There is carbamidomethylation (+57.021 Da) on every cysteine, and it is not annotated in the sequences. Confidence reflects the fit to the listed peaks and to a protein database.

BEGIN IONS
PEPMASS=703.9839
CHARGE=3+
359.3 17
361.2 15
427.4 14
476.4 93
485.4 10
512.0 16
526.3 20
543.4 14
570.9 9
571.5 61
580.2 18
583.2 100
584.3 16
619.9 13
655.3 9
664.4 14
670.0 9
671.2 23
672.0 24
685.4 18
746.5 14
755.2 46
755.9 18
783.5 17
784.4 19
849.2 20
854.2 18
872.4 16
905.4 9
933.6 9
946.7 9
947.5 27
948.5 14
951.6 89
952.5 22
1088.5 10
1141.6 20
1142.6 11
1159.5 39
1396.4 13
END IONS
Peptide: DGQIEETVDTAPASLGS[+79.9663]PSR (prob. 95%)
PTMs: phosphorylation on S17 | Monoisotopic mass: 2108.9263 Da | Order taken from the database: D1-Q3, E6-V8, D9-T10, P12-A13, S14-L15, G16-S17, P18-R20
Assigned peaks: 583.2 (y5), 476.4 (y9^2), 951.6 (y9), 571.5 (b11-18^2), 755.2 (b7-18 or b15-18^2), 1159.5 (b11), 952.5 (y9 13C), 1141.6 (b11-18), 849.2 (y16^2), 526.3 (y4 or b5-17), 580.2 (b11^2), 685.4 (y7-98), 359.3 (y3), 783.5 (y7), 872.4 (b8), 584.3 (y5 13C), 512.0 (y10^2), 664.4 (b13^2), 543.4 (b5), 619.9 (y12^2 or b12-18^2), 1142.6 (b11-18 13C), 1088.5 (b10), 485.4 (y5-98), 905.4 (y17^2), 570.9 (y12-98^2), 655.3 (b6-17 or b13-18^2)

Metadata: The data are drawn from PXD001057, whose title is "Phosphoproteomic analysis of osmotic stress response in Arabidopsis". The analysed material came from Arabidopsis thaliana. Sample details: strain: Columbia-0; genotype: wild type; time: 10 d growth, 5 min treatment; medium: modified Murashige and Skoog liquid medium with 1% sucrose; extract: soluble fraction, phosphopeptides enriched by TiO2; fraction: SCX fraction 4. The spectra were recorded on LTQ Orbitrap. Fragments were measured at unit resolution, so match them within 0.5 m/z.